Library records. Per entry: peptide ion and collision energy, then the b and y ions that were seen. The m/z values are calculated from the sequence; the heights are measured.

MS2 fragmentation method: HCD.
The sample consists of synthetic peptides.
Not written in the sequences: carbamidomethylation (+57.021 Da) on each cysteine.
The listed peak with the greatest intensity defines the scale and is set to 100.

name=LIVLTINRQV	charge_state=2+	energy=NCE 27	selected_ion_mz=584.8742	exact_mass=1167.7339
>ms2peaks
118.086 (2) [y1]
227.175 (100) [b2]
246.145 (2) [y2]
326.244 (60) [b3]
365.714 (3) [y6^2]
402.246 (5) [y3]
422.256 (3) [y7^2]
439.328 (8) [b4]
471.790 (7) [y8^2]
516.289 (25) [y4]
526.335 (2) [b9^2]
540.376 (6) [b5]
629.373 (34) [y5]
730.421 (84) [y6]
843.505 (70) [y7]
923.604 (4) [b8]
942.573 (91) [y8]
1051.662 (2) [b9]
1055.657 (4) [y9]